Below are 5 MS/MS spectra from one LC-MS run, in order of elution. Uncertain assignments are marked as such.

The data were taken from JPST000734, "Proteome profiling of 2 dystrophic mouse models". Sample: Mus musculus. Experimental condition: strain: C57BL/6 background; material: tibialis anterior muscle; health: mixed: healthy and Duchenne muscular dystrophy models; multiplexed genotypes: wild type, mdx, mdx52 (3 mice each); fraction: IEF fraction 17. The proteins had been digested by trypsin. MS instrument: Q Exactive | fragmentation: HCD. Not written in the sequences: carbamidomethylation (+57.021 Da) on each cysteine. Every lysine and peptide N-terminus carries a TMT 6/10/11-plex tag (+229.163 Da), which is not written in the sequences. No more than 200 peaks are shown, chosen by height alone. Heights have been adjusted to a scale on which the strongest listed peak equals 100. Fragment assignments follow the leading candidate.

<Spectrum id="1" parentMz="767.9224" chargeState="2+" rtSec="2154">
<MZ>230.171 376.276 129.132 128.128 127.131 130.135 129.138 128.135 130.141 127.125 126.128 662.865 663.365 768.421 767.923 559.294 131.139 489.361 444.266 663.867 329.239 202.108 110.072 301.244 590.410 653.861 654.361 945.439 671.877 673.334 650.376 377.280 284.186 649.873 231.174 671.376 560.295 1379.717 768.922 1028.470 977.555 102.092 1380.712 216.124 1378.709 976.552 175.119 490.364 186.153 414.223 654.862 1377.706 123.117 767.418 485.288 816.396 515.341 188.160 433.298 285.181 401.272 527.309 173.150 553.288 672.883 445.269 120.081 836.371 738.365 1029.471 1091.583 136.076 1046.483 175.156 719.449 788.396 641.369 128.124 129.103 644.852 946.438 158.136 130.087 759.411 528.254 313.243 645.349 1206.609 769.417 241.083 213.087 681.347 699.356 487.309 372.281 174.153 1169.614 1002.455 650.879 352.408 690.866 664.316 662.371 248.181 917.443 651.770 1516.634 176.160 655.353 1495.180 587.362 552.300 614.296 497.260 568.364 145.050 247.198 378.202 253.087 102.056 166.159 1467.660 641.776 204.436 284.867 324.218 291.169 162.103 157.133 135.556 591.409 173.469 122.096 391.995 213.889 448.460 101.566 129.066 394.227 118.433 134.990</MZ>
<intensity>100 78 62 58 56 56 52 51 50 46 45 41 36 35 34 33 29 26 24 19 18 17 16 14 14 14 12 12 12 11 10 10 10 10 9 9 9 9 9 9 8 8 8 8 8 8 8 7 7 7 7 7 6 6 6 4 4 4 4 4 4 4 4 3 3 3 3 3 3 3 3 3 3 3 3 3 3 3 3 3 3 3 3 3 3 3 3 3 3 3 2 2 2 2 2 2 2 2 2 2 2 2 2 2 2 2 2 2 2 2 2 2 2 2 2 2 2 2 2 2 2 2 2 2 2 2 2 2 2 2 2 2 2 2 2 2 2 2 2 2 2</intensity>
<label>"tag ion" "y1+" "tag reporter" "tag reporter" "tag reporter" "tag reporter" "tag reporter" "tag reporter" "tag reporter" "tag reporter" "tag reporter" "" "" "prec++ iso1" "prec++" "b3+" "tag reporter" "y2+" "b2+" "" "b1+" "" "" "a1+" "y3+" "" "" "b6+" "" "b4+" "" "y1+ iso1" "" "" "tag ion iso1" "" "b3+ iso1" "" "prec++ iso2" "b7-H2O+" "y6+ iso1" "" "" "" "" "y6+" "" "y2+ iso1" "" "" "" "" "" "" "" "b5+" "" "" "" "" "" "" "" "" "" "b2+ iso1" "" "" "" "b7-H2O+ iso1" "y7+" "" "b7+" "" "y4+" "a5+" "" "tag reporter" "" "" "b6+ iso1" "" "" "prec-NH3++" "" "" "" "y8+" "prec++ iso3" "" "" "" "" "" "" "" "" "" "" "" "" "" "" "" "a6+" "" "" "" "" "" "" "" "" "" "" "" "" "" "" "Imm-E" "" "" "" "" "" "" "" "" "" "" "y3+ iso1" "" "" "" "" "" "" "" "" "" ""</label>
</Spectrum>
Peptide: VDDNE(+14.02)ETIK (very likely, 90%)
Chemical formula: C60[13C]8H113N13[15N]2O24 | Calculated mass: 1533.8292 Da | Cleavages seen: 8 of 8 | Protein's organism: Mus musculus | Order taken from the database: none

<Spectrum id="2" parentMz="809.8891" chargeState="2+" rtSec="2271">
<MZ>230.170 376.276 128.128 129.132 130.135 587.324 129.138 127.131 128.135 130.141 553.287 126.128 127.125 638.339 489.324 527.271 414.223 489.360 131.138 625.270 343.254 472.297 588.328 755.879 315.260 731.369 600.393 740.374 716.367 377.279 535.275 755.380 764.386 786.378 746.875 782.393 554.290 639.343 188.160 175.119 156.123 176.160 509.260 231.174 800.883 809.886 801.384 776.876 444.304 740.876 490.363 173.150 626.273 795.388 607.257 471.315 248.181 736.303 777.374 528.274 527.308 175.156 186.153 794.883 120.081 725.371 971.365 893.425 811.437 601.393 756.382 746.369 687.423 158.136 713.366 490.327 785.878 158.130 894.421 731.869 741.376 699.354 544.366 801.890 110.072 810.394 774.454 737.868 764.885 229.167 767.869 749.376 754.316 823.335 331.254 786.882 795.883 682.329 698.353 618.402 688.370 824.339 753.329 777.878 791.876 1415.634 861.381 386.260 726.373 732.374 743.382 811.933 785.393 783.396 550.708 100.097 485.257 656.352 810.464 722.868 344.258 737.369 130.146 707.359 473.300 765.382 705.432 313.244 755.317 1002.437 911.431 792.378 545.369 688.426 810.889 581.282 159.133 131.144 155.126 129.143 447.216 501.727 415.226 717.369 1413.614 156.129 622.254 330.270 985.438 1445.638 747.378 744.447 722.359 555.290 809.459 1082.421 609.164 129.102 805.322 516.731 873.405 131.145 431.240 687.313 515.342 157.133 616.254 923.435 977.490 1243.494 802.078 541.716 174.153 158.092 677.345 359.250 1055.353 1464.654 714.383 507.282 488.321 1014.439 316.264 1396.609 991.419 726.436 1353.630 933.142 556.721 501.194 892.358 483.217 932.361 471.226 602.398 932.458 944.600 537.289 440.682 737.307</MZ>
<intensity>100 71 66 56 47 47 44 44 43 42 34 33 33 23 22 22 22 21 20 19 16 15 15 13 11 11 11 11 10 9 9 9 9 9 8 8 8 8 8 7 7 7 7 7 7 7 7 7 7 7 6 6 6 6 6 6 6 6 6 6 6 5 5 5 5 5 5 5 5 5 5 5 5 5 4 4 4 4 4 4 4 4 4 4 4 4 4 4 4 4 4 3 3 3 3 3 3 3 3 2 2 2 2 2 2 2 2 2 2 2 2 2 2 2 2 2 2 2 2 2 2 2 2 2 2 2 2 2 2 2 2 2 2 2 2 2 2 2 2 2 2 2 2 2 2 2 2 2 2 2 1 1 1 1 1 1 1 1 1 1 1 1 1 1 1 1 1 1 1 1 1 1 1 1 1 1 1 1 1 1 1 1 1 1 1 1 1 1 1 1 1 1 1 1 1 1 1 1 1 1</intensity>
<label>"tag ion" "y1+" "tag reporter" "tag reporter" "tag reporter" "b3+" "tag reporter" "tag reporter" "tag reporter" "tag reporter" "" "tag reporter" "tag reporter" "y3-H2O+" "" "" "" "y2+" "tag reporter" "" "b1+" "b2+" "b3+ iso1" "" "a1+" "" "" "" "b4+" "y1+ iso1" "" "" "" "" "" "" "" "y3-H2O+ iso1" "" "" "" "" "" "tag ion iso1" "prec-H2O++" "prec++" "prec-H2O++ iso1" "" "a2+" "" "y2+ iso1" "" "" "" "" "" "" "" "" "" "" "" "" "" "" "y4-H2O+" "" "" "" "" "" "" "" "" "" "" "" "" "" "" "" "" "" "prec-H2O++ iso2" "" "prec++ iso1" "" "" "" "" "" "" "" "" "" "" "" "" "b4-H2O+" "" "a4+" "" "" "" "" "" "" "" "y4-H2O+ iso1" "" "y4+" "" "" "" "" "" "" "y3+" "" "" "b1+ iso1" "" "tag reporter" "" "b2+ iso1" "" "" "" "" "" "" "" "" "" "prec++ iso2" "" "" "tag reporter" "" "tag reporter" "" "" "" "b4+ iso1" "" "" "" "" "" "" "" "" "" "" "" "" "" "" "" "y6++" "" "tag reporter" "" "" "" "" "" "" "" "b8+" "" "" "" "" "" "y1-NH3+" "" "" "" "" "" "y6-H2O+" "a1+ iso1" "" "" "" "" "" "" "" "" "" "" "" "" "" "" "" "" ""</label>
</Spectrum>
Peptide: LEDECSELK with a calcium ion in place of two protons (+37.947 Da) (unlocalised) (very likely, 90%)

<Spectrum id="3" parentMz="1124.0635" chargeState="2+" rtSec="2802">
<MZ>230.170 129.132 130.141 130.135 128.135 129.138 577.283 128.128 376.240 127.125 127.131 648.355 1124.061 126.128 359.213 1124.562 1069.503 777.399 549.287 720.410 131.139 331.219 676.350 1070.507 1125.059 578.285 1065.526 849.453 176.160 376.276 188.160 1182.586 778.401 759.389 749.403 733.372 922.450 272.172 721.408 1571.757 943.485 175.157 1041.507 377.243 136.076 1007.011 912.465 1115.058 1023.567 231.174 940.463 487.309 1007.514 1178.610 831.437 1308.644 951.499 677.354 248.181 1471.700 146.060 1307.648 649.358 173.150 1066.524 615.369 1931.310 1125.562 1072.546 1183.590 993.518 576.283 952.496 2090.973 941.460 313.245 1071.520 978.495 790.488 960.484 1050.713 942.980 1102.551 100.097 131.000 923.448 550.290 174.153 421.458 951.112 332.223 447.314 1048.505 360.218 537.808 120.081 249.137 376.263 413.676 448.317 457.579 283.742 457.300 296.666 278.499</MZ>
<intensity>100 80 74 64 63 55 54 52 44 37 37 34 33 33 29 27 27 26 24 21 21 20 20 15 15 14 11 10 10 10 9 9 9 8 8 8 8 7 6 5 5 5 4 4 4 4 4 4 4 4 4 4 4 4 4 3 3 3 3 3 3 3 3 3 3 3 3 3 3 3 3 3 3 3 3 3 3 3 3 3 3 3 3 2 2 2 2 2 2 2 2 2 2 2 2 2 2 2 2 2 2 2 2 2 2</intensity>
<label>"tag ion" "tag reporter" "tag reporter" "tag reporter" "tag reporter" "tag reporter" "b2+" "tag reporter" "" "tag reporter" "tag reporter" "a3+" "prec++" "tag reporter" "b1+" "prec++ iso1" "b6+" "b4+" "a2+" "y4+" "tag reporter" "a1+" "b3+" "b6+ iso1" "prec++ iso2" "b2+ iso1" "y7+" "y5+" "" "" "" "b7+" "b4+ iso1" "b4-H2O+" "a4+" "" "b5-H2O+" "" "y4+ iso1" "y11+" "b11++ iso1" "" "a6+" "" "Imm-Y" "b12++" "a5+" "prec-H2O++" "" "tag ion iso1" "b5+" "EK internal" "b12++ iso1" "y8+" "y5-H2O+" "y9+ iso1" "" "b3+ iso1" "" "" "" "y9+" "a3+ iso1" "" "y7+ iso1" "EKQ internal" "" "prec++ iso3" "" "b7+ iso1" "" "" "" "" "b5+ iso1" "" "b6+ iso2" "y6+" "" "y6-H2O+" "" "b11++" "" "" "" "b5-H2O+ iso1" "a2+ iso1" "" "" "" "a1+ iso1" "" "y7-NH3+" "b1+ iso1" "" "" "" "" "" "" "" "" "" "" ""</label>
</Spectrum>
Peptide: EW(+31.99)VTYEISEEKQES (very likely, 90%)
Chemical formula: C93[13C]8H153N19[15N]2O36 | Calculated mass: 2246.0996 Da | Cleavages seen: 12 of 13 | Protein's organism: Mus musculus | Order taken from the database: E13-S14

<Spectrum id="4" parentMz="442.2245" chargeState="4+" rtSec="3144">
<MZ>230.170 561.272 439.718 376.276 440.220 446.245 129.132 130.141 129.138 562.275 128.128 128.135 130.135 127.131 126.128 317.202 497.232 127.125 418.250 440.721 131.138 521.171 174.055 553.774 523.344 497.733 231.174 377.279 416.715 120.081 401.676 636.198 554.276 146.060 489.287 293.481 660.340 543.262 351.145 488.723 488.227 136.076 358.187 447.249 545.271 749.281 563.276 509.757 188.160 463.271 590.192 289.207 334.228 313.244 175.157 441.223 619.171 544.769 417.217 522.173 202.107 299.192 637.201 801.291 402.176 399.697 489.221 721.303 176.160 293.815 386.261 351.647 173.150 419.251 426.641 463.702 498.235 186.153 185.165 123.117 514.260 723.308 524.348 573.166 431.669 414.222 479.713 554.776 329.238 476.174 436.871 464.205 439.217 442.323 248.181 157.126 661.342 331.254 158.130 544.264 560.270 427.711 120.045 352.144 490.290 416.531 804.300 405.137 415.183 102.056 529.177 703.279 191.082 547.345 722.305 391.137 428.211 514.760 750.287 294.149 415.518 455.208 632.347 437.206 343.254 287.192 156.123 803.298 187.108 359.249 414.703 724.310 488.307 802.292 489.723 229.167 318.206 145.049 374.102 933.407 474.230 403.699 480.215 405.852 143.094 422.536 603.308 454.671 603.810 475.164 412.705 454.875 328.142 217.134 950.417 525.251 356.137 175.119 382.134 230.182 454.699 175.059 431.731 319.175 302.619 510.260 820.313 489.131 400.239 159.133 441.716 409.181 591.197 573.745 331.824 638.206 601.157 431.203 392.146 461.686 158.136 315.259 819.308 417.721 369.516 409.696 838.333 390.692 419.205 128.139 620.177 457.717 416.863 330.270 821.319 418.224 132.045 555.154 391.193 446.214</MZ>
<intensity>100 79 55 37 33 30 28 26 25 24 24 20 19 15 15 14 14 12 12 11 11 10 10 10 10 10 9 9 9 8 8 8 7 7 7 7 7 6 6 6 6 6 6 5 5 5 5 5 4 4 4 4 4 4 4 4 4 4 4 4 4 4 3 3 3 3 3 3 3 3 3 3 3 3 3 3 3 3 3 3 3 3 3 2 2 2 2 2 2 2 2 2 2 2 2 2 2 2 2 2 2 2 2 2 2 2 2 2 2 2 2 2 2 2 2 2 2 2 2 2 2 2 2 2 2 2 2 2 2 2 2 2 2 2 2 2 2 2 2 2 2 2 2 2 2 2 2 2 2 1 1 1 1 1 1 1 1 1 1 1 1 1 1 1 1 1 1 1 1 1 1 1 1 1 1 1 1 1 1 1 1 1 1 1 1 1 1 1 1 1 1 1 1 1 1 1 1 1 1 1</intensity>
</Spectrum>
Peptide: no peptide assigned

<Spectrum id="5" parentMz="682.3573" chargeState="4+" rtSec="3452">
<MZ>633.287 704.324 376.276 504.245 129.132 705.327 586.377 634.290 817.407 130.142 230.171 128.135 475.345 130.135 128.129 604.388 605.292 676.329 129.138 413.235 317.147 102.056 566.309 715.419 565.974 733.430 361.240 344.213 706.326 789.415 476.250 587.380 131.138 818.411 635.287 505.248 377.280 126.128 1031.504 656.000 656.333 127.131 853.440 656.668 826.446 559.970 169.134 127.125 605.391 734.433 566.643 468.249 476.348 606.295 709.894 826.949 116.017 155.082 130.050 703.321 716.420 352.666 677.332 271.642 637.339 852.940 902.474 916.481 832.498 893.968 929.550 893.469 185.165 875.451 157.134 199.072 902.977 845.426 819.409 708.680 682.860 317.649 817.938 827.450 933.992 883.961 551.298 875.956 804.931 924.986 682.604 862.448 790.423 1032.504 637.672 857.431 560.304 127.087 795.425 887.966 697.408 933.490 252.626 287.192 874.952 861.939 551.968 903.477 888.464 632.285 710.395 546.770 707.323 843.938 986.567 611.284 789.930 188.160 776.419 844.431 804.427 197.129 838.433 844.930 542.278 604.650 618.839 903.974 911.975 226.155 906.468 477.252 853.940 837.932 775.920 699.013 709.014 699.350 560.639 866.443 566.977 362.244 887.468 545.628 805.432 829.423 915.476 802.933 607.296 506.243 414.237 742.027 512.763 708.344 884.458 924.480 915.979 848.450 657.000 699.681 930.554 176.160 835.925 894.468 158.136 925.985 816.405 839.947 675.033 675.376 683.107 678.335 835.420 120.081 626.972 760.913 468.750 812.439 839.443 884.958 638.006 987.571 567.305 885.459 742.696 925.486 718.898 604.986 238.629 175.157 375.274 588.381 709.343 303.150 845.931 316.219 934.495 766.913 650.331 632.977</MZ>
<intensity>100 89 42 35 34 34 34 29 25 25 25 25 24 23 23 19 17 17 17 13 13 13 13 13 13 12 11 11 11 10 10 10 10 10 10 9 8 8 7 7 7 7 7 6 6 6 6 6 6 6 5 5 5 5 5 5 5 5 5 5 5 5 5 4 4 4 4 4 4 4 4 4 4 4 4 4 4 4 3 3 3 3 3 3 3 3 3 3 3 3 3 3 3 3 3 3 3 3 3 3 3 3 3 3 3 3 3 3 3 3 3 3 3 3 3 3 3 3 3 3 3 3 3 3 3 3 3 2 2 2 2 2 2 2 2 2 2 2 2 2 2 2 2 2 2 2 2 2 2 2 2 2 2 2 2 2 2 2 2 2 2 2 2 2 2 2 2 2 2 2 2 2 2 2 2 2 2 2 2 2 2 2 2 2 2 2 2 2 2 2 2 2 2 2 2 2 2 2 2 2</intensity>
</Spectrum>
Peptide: unidentified